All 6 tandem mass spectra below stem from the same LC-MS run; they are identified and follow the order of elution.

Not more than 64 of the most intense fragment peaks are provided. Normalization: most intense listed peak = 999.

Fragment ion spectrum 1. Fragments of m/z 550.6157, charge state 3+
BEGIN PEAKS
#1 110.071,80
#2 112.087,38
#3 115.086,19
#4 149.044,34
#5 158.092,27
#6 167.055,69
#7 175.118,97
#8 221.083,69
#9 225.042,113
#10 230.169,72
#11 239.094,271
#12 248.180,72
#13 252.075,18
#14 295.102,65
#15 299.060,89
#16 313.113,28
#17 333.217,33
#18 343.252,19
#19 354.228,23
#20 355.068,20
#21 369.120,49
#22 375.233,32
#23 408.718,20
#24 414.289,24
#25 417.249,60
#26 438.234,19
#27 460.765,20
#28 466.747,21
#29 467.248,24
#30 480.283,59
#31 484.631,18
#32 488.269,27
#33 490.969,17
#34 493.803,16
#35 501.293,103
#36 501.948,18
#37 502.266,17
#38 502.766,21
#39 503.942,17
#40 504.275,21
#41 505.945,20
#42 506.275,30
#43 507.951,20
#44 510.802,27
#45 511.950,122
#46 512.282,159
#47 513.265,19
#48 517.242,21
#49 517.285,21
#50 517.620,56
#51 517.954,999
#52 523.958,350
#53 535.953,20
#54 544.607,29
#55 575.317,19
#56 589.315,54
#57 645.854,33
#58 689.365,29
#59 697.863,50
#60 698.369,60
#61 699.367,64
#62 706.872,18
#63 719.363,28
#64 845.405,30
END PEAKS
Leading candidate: [+229.1629]-LAHRGS[+79.9663]SQELSR 98%
Mods: a TMT 6/10/11-plex tag on the N-terminus and phosphorylation on S6
Error: +0.2 ppm
Matched intensity: 41%
Marked peaks:
- parent-H3PO4³⁺, 517.954
- y1, 175.118
- immonium H, 110.071
- intact tag, 230.169
- b6-H3PO4²⁺, 417.249
- b9-H3PO4²⁺, 589.315
- immonium R-NH3, 112.087
- b10-H3PO4²⁺, 645.854
- y3, 375.233
- y8-H3PO4, 845.405
- parent-H2O³⁺, 544.607
- b11-H3PO4²⁺, 689.365
- y6, 719.363
- y1-NH3, 158.092
- b2, 414.289
- b4²⁺, 354.228
- y4, 504.275
- b7-H3PO4²⁺, 460.765
- b1, 343.252

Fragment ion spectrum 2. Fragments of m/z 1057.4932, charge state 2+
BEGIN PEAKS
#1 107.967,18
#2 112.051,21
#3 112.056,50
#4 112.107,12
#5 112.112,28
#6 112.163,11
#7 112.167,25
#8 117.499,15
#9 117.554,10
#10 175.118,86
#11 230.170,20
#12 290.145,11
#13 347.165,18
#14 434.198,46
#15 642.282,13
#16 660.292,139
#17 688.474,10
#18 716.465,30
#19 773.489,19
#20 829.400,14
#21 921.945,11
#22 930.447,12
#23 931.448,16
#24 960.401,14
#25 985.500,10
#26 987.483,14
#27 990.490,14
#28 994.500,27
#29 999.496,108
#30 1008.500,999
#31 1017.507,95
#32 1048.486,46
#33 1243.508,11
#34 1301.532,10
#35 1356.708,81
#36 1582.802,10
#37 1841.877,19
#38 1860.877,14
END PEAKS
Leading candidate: [+229.1629]-EK[+229.1629]GPGESSGS[+79.9663]PESGDR 90%; [+229.1629]-EK[+229.1629]GPGES[+79.9663]SGSPESGDR 5%
The doubt is over which residue is modified.
Mods: a TMT 6/10/11-plex tag on the N-terminus, a TMT 6/10/11-plex tag on K2 and phosphorylation on S10
Error: -0.6 ppm
Matched intensity: 75%
Marked peaks for the leading candidate:
- parent-H3PO4²⁺, 1008.500
- y6, 660.292
- y1, 175.118
- b10-H3PO4, 1356.708
- parent-H2O²⁺, 1048.486
- y4, 434.198
- b2, 716.465
- intact tag, 230.170
- b3, 773.489
- b15-H3PO4, 1841.877
- y3, 347.165
- y10-H3PO4, 960.401
- y15-H3PO4²⁺, 829.400
- y6-H2O, 642.282
- y13-H3PO4, 1243.508
- y2, 290.145
- b12-H3PO4, 1582.802
- a2, 688.474

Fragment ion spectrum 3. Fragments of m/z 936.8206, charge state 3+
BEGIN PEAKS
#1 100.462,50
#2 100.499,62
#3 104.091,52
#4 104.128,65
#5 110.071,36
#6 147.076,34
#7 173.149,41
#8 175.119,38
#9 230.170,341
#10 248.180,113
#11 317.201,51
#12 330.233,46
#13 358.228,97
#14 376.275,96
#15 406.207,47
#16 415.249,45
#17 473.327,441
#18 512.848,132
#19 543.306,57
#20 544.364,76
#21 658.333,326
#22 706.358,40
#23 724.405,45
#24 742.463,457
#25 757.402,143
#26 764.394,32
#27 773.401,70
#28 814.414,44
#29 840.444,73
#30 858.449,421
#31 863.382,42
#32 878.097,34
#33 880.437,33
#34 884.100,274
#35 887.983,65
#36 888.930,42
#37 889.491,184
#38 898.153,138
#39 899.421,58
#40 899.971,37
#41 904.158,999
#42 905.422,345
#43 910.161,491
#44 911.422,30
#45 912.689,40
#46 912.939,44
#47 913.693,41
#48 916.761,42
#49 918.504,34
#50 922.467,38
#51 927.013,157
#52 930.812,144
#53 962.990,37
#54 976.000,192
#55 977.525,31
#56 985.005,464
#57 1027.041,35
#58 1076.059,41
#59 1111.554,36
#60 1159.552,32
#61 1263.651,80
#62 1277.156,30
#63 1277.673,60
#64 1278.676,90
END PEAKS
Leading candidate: [+229.1629]-QGQDVTPPPNPGPQRTS[+79.9663]PTAPK[+229.1629] 95%
Mods: a TMT 6/10/11-plex tag on the N-terminus, phosphorylation on S17 and a TMT 6/10/11-plex tag on K22
Error: +0.9 ppm
Matched intensity: 62%
Marked peaks:
- parent-H3PO4³⁺, 904.158
- b17-H3PO4²⁺, 985.005
- y5, 742.463
- y2, 473.327
- b6, 858.449
- intact tag, 230.170
- b4, 658.333
- y16²⁺, 976.000
- y16-H3PO4²⁺, 927.013
- parent-H2O³⁺, 930.812
- b5, 757.402
- b1, 358.228
- y1, 376.275
- b10, 1263.651
- y3, 544.364
- b6-H2O, 840.444
- y12²⁺, 773.401
- b3, 543.306
- PPPN internal, 406.207
- a1, 330.233
- b2, 415.249
- y12-H3PO4²⁺, 724.405
- y18²⁺, 1076.059
- b15²⁺, 899.971
- b20-H2O²⁺, 1159.552
- y12-H2O²⁺, 764.394

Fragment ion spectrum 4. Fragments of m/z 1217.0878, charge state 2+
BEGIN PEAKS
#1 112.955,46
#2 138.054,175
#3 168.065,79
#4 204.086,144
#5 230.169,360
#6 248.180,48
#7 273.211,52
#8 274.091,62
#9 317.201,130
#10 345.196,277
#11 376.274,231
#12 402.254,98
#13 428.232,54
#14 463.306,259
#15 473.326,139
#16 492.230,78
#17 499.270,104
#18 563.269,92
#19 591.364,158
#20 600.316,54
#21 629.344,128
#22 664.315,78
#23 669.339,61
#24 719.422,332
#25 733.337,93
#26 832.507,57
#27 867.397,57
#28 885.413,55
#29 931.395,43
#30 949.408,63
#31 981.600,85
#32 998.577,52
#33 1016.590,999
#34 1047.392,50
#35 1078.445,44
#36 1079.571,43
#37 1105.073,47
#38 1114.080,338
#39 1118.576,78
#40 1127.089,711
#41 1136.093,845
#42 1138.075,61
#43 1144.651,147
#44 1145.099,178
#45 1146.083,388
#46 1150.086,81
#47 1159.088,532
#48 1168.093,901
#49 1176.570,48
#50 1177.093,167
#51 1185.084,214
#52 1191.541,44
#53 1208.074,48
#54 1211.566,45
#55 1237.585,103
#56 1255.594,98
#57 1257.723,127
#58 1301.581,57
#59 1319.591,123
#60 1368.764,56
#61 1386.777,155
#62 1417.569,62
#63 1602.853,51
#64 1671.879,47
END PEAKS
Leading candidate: [+229.1629]-DM[+15.9949]ATS[+79.9663]TDELQPSIQQSK[+229.1629] 95%
Mods: a TMT 6/10/11-plex tag on the N-terminus, oxidation on M2, phosphorylation on S5 and a TMT 6/10/11-plex tag on K17
Error: +2.6 ppm
Matched intensity: 52%
Marked peaks:
- y7, 1016.590
- parent-H3PO4²⁺, 1168.093
- intact tag, 230.169
- y4, 719.422
- b1, 345.196
- y2, 463.306
- y1, 376.274
- parent-CH4SO²⁺, 1185.084
- y3, 591.364
- y10, 1386.777
- y8, 1144.651
- a1, 317.201
- y9, 1257.723
- b10-H3PO4, 1319.591
- b3-CH4SO, 499.270
- b5-H3PO4, 733.337
- b3, 563.269
- b4, 664.315
- b2, 492.230
- b7-H3PO4, 949.408
- b10, 1417.569
- y5, 832.507
- y10-H2O, 1368.764
- b4-CH4SO, 600.316
- b2-CH4SO, 428.232
- y7-H2O, 998.577
- y12, 1602.853
- b7, 1047.392
- parent-H2O²⁺, 1208.074
- y13-H3PO4, 1671.879
- b9-H3PO4, 1191.541
- b8-H3PO4, 1078.445

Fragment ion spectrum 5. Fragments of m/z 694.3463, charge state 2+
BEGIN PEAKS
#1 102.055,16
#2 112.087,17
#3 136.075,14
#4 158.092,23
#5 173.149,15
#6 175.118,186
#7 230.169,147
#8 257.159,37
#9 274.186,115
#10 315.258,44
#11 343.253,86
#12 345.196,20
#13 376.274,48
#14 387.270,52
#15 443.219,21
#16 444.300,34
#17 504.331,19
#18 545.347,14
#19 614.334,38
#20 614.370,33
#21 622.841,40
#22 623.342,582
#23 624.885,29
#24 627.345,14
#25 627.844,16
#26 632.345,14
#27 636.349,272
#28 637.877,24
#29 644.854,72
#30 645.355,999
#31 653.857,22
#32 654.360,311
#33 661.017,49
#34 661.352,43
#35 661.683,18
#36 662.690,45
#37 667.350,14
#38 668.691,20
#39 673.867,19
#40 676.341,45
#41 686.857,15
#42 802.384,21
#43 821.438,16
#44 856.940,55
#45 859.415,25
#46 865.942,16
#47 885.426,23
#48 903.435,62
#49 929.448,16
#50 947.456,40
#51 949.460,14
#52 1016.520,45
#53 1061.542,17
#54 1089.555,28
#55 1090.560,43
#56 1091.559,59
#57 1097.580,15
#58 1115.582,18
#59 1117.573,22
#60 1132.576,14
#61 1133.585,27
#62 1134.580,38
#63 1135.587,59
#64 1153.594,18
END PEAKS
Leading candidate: [+229.1629]-LTTS[+79.9663]C[+57.0215]EIVR 98%
Mods: a TMT 6/10/11-plex tag on the N-terminus, phosphorylation on S4 and carbamidomethylation on C5
Error: -0.0 ppm
Matched intensity: 46%
Marked peaks:
- parent-H3PO4²⁺, 645.355
- y1, 175.118
- intact tag, 230.169
- y2, 274.186
- b1, 343.253
- b6-H3PO4, 903.435
- y3, 387.270
- b7-H3PO4, 1016.520
- y5, 676.341
- a1, 315.258
- y8-H3PO4, 947.456
- y2-NH3, 257.159
- b2, 444.300
- b4-H3PO4, 614.370
- y1-NH3, 158.092
- b8-H3PO4, 1115.582
- immonium R-NH3, 112.087
- immonium E, 102.055
- b3, 545.347

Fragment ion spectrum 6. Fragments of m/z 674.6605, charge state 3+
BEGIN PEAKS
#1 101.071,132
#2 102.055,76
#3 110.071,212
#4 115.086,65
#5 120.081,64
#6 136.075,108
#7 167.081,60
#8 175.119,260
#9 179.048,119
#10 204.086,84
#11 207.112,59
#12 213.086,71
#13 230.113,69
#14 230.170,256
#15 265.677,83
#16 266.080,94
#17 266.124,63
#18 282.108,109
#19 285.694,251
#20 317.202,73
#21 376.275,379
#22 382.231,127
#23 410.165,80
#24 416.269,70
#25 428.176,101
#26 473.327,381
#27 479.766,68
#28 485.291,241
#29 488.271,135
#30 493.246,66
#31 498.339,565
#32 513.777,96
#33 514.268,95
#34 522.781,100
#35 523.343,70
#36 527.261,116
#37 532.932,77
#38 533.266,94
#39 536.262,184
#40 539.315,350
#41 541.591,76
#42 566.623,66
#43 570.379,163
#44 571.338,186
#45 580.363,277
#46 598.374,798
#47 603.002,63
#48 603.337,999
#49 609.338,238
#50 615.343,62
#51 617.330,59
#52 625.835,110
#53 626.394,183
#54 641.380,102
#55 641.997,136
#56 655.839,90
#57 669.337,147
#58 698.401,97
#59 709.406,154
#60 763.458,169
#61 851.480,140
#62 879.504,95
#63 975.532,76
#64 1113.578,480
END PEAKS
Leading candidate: [+229.1629]-SVS[+79.9663]LPSS[+79.9663]PDHQPLLR 90%
Mods: a TMT 6/10/11-plex tag on the N-terminus, phosphorylation on S3 and phosphorylation on S7
Error: +0.5 ppm
Matched intensity: 33%
Marked peaks:
- b4-H3PO4, 598.374
- y4, 498.339
- y1, 175.119
- intact tag, 230.170
- b3-H3PO4, 485.291
- immonium H, 110.071
- y5, 626.394
- y6, 763.458
- parent-H3PO4³⁺, 641.997
- y8²⁺, 488.271
- immonium Q, 101.071
- y6²⁺, 382.231
- y9-H3PO4²⁺, 522.781
- y8, 975.532
- b1, 317.202
- b2, 416.269

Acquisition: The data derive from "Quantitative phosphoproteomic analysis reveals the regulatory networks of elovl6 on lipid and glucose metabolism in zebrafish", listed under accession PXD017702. Source organism: Danio rerio. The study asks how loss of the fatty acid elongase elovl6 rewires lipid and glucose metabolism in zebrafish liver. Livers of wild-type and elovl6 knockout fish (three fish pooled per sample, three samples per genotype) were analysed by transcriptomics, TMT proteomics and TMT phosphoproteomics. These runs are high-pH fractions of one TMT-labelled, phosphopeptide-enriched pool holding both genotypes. The enzyme used for digestion was trypsin. Instrument: Q Exactive Plus (fragmentation by HCD).